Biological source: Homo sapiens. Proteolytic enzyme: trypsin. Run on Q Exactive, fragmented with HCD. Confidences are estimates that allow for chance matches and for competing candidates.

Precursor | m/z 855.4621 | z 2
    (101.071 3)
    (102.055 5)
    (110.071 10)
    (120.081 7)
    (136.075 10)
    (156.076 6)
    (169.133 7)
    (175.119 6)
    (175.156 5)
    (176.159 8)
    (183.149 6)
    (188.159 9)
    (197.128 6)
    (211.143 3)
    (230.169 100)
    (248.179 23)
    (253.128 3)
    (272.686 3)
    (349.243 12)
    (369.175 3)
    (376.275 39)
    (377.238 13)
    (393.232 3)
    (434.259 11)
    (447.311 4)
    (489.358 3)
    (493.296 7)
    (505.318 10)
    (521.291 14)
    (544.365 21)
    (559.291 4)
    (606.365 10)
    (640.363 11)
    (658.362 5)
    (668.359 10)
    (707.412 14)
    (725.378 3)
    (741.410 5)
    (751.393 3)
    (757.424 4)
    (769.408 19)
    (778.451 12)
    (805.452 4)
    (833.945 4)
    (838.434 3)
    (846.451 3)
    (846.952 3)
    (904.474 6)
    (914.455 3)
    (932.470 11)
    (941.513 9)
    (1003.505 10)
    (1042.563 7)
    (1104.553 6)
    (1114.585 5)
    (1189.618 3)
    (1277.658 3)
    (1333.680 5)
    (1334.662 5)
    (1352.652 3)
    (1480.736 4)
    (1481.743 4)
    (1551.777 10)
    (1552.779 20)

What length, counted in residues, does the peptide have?
The peptide is 11 residues long.

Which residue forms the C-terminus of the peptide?
The residue is lysine (K).

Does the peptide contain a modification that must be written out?
Yep: a TMT 6/10/11-plex tag on the N-terminus and a TMT 6/10/11-plex tag on K11.

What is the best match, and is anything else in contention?
1. (tmt)-FGSFTYATTEK(tmt) 99%

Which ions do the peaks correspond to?
imm(E) (102.055); imm(F) (120.081); imm(Y) (136.075); intact tag (230.169); a1 (349.243); y1 (376.275); b1 (377.238); b2 (434.259); a3 (493.296); y2 (505.318); b3 (521.291); y3 (606.365); a4 (640.363); b4 (668.359); y4 (707.412); a5 (741.410); b5-H2O (751.393); b5 (769.408); y5 (778.451); precursor-H2O^2 (846.451); precursor-NH3^2 (846.952); a6 (904.474); b6-H2O (914.455); b6 (932.470); y6 (941.513); b7 (1003.505); y7 (1042.563); b8 (1104.553); y8 (1189.618); y10 (1333.680)